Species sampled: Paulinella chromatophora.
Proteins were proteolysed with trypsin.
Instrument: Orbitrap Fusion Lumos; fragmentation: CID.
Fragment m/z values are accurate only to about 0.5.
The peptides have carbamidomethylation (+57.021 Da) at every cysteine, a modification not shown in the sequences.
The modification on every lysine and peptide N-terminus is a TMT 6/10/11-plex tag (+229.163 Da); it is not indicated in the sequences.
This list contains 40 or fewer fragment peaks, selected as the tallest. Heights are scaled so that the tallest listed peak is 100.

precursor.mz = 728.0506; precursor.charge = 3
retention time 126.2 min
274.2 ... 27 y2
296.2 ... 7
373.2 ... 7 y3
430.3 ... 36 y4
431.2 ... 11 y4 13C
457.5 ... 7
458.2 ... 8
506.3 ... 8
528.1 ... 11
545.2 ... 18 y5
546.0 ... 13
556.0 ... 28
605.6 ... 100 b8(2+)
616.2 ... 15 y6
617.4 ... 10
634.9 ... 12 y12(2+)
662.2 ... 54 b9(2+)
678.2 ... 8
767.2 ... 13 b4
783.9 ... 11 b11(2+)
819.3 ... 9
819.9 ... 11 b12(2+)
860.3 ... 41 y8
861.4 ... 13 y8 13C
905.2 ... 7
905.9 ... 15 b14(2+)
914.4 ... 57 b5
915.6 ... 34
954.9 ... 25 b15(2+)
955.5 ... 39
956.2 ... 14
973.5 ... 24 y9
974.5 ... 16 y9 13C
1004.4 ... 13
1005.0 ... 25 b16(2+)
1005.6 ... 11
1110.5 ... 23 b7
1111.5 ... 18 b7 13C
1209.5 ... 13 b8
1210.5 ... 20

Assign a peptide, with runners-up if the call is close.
{"FFENFPVVLEDADGVVR": "99%"}

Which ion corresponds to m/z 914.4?
The identity of the m/z 914.4 peak is b5: the first 5 residues (FFENF), charge 1+.

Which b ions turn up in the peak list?
b4, b5, b7, b8, b9, b11, b12, b14, b15 and b16.